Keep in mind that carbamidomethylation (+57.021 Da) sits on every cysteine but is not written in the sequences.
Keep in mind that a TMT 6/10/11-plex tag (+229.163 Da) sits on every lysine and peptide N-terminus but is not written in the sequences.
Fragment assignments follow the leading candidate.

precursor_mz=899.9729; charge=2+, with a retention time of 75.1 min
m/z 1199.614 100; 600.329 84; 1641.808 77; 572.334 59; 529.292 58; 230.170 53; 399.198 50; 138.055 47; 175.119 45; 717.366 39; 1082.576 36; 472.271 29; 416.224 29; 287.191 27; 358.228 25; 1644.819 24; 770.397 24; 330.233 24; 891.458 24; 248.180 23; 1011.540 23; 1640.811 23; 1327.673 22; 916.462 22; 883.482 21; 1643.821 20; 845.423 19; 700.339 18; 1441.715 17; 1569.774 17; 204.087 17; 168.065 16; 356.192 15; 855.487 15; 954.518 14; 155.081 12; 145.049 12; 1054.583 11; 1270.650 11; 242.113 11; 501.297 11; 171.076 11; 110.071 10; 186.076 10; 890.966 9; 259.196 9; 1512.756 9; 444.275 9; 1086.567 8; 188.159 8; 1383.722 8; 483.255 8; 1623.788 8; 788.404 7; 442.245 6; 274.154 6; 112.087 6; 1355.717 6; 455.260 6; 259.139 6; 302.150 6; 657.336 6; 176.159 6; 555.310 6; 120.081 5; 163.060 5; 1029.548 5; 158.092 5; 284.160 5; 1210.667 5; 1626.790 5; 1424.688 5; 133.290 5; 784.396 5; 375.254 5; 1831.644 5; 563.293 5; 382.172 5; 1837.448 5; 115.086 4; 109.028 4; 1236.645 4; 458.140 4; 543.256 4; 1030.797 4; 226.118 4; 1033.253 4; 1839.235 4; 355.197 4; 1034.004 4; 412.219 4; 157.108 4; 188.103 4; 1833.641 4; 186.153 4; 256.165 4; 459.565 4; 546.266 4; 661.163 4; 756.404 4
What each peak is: 112.087 is imm. R-NH3, 120.081 is imm. F, 155.081 is internal PG, 157.108 is y1-H2O, 158.092 is y1-NH3, 171.076 is internal P(+15.99)G, 175.119 is y1, 226.118 is internal GAP, 230.170 is whole tag, 242.113 is internal GAP(+15.99), 259.196 is a1, 284.160 is internal P(+15.99)GI, 287.191 is b1, 302.150 is internal PGF, 330.233 is a2, 355.197 is internal AP(+15.99)GI, 358.228 is b2, 399.198 is y4-NH3, 412.219 is internal P(+15.99)GIAG, 416.224 is y4, 444.275 is a3, 472.271 is b3, 483.255 is internal P(+15.99)GIAGA, 501.297 is a4, 529.292 is b4, 543.256 is internal PGFP(+15.99)GA, 546.266 is y5-NH3, 563.293 is y5, 572.334 is a5, 600.329 is b5, 700.339 is y7-NH3, 717.366 is y7, 770.397 is b7, 788.404 is y8, 845.423 is y9, 855.487 is a8, 883.482 is b8, 890.966 is precursor-H2O++, 891.458 is precursor-NH3++, 916.462 is y10, 954.518 is b9, 1011.540 is b10, 1029.548 is y11, 1054.583 is a11, 1082.576 is b11, 1086.567 is y12, 1199.614 is y13, 1236.645 is b13, 1270.650 is y14, 1327.673 is y15, 1355.717 is a14, 1383.722 is b14, 1424.688 is y16-NH3, 1441.715 is y16, 1512.756 is y17
Hits:
* GANGAP(+15.99)GIAGAPGFP(+15.99)GAR (favoured, 75%)
Neutral mass: 1797.931 Da

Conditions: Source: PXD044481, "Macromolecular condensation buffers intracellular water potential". The sample material stems from Mus musculus. Recorded for this sample: material: primary lung fibroblasts; tmt channels: control, hypoosmotic, hyperosmotic, low temperature, high temperature (duplicates) mixed in one run. Enzyme used for proteolysis: trypsin. Measured on Q Exactive (HCD).